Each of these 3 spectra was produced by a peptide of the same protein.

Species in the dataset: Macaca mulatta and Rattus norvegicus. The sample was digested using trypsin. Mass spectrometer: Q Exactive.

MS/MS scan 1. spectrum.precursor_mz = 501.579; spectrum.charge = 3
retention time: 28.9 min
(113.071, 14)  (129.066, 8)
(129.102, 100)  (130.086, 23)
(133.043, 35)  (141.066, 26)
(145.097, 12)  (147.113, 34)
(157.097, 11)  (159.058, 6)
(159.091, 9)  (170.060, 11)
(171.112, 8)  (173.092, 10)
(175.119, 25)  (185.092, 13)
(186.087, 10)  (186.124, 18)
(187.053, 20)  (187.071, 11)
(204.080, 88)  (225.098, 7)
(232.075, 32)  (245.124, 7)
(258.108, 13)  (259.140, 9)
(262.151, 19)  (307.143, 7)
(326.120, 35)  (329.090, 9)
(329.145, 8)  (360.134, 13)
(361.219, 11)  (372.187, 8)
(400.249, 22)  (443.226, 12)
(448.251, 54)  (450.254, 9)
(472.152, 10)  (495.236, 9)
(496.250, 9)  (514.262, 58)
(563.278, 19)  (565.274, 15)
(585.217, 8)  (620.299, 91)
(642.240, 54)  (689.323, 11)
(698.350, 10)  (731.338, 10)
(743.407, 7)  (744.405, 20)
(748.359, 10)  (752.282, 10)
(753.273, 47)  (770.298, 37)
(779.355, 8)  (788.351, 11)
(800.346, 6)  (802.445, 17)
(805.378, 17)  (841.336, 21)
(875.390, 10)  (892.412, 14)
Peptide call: GKADAAPSGQGDSVSR
Certainty: confident
Assigned peaks: y1 = 175.119; y2 = 262.151; y3 = 361.219; y4 = 448.251; y5 = 563.278; y6 = 620.299; y7 = 748.359; y8 = 805.378; y9 = 892.412; y10++ = 495.236; b2 = 186.124; b4 = 372.187; b5 = 443.226; b6 = 514.262; b8 = 698.350; y2-NH3 = 245.124; y7-NH3 = 731.338; y8-NH3 = 788.351; y9-NH3 = 875.390; b6-H2O = 496.250; internal-ADA = 258.108; internal-ADAA = 329.145

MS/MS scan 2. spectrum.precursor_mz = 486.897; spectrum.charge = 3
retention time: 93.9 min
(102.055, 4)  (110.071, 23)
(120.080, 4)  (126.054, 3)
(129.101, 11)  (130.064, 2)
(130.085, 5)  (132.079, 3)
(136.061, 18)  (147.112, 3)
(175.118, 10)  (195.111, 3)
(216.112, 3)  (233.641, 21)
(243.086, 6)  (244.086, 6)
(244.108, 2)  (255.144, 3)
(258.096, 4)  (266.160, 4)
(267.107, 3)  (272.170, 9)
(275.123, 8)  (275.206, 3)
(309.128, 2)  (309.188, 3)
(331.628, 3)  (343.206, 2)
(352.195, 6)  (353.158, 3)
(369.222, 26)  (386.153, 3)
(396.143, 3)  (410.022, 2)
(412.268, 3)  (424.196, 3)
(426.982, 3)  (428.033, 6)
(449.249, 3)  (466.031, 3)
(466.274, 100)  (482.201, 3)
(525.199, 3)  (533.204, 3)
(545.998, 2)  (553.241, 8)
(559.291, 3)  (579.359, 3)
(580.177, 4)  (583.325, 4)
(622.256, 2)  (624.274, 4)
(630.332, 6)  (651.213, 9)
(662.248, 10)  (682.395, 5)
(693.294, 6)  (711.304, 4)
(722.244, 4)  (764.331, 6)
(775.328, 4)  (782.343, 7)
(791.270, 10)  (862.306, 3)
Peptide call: APS(+79.97)WEASALPPPR
Certainty: confident
Assigned peaks: y1 = 175.118; y2 = 272.170; y3 = 369.222; y4 = 466.274; y4++ = 233.641; y5 = 579.359; b5 = 651.213; b6 = 722.244; y2-NH3 = 255.144; y3-NH3 = 352.195; y4-NH3 = 449.249; b4-H3PO4 = 424.196; b5-H3PO4 = 553.241; b6-H3PO4 = 624.274; b7-H3PO4 = 711.304; b7-H2O = 791.270; b8-H3PO4 = 782.343; b8-H2O = 862.306; internal-PP = 195.111; internal-PS(+79.97)WE = 580.177; imm E = 102.055

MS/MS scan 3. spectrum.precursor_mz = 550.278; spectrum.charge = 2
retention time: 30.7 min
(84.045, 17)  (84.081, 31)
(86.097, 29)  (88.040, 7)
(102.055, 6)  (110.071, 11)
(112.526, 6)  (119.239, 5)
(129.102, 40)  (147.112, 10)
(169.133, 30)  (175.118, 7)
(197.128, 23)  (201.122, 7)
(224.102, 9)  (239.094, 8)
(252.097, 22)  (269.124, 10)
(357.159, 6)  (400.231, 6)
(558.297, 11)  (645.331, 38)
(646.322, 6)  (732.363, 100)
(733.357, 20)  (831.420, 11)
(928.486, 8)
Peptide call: NGPVSSGTGAPR
Certainty: confident
Assigned peaks: y1 = 175.118; y4 = 400.231; y6 = 558.297; y7 = 645.331; y8 = 732.363; y9 = 831.420; y10 = 928.486; b3 = 269.124; b3-NH3 = 252.097; internal-PV-CO = 169.133; internal-PV = 197.128

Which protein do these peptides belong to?
G protein-regulated inducer of neurite outgrowth 1 (GPRIN1, H9FPJ5, Macaca mulatta).

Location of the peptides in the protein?
NGPVSSGTGAPR (329-340), GKADAAPSGQGDSVSR (556-571), APSWEASALPPPR (798-810).

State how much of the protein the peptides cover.
The coverage comes to 41 of 1013 residues, or 4%.